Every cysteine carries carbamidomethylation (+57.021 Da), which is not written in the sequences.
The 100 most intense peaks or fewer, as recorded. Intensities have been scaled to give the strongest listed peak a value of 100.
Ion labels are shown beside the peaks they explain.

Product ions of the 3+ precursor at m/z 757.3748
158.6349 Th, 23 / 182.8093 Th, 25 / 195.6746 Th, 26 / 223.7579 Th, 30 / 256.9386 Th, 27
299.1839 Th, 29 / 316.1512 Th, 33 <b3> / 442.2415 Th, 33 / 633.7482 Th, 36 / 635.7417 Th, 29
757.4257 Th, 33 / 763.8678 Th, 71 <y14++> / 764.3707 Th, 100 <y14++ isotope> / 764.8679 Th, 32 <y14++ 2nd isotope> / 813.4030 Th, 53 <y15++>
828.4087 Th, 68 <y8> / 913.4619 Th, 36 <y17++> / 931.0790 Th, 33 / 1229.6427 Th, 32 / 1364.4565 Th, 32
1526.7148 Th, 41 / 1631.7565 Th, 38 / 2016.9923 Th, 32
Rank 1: VDTETVVPEQSEKPESPAAEK
Confidence: good, 90%
Formula: C96H156N24O39; Share of listed intensity explained: 44%; Bond coverage: 5 of 20; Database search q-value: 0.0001; Protein: ATPase family AAA domain containing 3A (ATAD3A, A0A671VQ31); Location: 1062-1082; Neutral mass: 2269.103 Da; Order not fixed by the main ion series: V1-T3, T5-V6, P8-K13, P14-K21

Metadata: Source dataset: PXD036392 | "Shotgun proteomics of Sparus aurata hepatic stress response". Species of origin: Sparus aurata. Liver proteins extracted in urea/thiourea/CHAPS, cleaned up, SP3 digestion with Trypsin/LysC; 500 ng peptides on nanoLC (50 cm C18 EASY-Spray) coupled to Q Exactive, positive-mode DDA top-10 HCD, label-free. Recorded for this sample: material: liver; trial: overcrowding; time: 54 days. Cleavage enzyme: trypsin. MS/MS acquired on Q Exactive.